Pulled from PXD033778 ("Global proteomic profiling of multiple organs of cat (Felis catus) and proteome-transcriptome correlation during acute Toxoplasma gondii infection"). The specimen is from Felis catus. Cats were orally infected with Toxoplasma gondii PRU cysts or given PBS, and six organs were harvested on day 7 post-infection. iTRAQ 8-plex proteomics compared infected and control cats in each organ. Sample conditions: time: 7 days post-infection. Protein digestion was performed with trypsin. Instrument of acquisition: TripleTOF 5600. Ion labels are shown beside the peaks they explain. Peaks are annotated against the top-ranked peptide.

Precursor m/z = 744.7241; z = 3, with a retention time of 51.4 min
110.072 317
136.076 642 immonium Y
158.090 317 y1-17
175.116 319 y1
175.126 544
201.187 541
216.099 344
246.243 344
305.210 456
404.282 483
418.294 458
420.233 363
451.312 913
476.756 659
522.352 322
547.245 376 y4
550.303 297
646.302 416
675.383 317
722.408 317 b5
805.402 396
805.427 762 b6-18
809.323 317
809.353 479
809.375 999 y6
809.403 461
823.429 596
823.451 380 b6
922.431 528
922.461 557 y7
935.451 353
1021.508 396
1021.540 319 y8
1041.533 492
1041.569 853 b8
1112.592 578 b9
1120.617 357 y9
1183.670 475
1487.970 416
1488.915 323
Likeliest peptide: [iTRAQ8plex]-GSTTATFAAVVLYVENER
Conf.: very strong
Alternatives: none
Molecular formula: C92[13C]7H158N25[15N]O32
Calculated monoisotopic mass: 2231.1741 Da
Precursor mass error: -10.6 ppm
Matched intensity: 36%
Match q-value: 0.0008
Protein: Glucose-6-phosphate 1-dehydrogenase (G6PD, A0ABI7VT67)
Residues: 371-388
Stretches of unproven order: G1-A5, F7-A8, Y13-V14, E15-E17